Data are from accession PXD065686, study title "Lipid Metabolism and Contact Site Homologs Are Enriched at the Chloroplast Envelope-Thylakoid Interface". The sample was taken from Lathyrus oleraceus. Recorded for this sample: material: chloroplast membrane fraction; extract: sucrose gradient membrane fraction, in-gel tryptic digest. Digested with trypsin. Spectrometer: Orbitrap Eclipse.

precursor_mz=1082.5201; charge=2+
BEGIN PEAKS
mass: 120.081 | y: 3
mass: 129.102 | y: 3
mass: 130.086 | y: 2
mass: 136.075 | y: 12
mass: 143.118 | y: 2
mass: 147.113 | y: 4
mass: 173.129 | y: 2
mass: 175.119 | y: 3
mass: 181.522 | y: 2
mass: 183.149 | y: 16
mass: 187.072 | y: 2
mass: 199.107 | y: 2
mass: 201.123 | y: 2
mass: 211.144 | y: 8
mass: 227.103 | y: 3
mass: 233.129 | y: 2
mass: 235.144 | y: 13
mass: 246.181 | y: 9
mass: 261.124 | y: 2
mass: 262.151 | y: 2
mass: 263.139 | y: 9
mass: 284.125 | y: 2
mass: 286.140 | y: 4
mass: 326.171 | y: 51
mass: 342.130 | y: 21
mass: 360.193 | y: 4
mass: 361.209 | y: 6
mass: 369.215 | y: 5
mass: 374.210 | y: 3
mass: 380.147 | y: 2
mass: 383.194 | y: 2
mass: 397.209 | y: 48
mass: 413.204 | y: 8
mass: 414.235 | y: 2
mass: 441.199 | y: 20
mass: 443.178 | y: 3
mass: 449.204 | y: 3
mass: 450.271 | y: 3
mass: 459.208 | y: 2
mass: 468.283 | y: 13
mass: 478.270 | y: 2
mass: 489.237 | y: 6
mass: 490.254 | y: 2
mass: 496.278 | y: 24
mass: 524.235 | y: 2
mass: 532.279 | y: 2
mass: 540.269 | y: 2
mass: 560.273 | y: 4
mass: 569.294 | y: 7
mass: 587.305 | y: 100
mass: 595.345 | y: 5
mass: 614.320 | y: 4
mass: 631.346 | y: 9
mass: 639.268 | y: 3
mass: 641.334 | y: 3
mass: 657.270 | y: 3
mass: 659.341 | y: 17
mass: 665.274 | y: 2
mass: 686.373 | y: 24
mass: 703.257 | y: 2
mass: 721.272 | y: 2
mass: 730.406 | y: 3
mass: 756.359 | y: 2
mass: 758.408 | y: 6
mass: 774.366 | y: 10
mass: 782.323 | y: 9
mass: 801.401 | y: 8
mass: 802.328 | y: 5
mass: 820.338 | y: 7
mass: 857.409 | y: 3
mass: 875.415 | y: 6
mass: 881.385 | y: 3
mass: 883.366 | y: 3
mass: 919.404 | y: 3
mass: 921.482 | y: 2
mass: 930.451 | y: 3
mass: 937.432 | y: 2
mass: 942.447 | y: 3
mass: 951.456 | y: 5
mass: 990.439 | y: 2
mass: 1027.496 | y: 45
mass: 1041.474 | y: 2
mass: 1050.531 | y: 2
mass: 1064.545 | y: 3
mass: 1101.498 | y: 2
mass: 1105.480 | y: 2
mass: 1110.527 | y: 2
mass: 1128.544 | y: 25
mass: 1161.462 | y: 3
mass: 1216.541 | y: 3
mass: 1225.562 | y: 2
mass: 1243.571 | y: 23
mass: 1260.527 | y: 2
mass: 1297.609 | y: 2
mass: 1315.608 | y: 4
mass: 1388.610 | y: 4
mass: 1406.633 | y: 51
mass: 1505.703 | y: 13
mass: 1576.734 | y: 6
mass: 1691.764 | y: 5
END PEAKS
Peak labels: y1-H2O = 129.102, y1-NH3 = 130.086, imm. Y = 136.075, y1 = 147.113, int(PL-CO) = 183.149, int(DA) = 187.072, int(TP) = 199.107, int(PL) = 211.144, int(PE) = 227.103, int(YP-CO) = 233.129, a2 = 235.144, y2 = 246.181, int(YP) = 261.124, b2 = 263.139, int(DAV) = 286.140, int(PLD) = 326.171, int(PED) = 342.130, b3 = 360.193, y3 = 361.209, int(YPL) = 374.210, int(YDT) = 380.147, int(PLDA) = 397.209, int(PEDV) = 441.199, int(DTPE) = 443.178, int(DAVY) = 449.204, int(YPLD) = 489.237, y4 = 490.254, int(PLDAV) = 496.278, y5-H2O = 569.294, y5 = 587.305, a6 = 631.346, b6-H2O = 641.334, b6 = 659.341, y6 = 686.373, b7 = 758.408, y7 = 801.401, b8 = 921.482, y8 = 930.451, y17-H2O^2 = 942.447, y17^2 = 951.456, y9 = 1027.496, y10-H2O = 1110.527, y10 = 1128.544, y11-H2O = 1225.562, y11 = 1243.571, y12 = 1406.633, y13 = 1505.703, y14 = 1576.734, y15 = 1691.764
Proposed peptide: VYPLDAVYDTPEDVPEDVK, probability 0.99
Formula: C98H146N20O35; Intensity explained: 79%; Bonds covered: 17 of 18; Taxon: Pisum sativum; Observed mass: 2163.026 Da; Residues whose order the peaks leave open: V1-Y2